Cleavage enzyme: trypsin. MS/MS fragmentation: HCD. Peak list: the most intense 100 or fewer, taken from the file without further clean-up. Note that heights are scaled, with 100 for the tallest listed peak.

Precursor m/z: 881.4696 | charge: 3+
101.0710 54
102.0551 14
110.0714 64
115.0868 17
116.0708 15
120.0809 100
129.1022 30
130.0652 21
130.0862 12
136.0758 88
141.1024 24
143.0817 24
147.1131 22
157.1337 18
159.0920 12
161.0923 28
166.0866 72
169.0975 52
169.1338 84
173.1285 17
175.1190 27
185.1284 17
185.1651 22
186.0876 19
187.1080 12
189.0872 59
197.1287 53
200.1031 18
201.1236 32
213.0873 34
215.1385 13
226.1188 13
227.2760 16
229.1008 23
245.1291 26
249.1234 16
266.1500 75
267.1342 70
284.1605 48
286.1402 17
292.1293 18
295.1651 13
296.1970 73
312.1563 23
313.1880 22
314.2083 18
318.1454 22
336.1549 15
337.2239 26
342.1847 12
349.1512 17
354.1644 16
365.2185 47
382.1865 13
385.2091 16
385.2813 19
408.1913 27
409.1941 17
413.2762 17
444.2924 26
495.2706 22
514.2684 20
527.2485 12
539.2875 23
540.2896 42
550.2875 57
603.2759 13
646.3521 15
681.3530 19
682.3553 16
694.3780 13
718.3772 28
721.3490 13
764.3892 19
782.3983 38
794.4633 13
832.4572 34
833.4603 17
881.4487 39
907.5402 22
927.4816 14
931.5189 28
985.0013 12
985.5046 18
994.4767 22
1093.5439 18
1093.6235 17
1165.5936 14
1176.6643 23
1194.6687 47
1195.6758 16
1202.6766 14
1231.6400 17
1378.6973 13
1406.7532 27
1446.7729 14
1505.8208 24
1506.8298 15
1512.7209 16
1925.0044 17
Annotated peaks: 166.0866 = y1 | 267.1342 = y2 | 354.1644 = y3 | 550.2875 = y5 | 718.3772 = y7 | 201.1236 = b2 | 314.2083 = b3 | 413.2762 = b4 | 794.4633 = b7 | 907.5402 = b8 | 1093.6235 = b9 | 1194.6687 = b10 | 1406.7532 = b12 | 1505.8208 = b13 | 927.4816 = b16++ | 1925.0044 = b17 | 249.1234 = y2-H2O | 336.1549 = y3-H2O | 296.1970 = b3-H2O | 1176.6643 = b10-H2O | 173.1285 = a2 | 385.2813 = a4 | 226.1188 = int. GAP | 266.1500 = int. PAP | 284.1605 = int. PVS | 312.1563 = int. PDV | 349.1512 = int. YQG | 365.2185 = int. PAPV | 382.1865 = int. PFH | 385.2091 = int. PVST | 495.2706 = int. PFHL | 603.2759 = int. PDVYQ | 681.3530 = int. PFHLW | 782.3983 = int. PFHLWT | 101.0710 = immonium Q | 110.0714 = immonium H | 120.0809 = immonium F | 136.0758 = immonium Y | 159.0920 = immonium W | 682.3553 = int. PFHLW isotope | 1195.6758 = b10 isotope | 1506.8298 = b13 isotope
ID: LSLVPFHLWTPDVYQGAPAPVSTF [fairly confident]
Modifications: none | Theoretical neutral mass: 2641.3581 Da | Cleavages seen: 15 of 23 | Termini: one end was not made by the enzyme | Stretches of unproven order: L1-S2, P5-H7, P11-D12, Y14-G16, P18-A19, P20-V21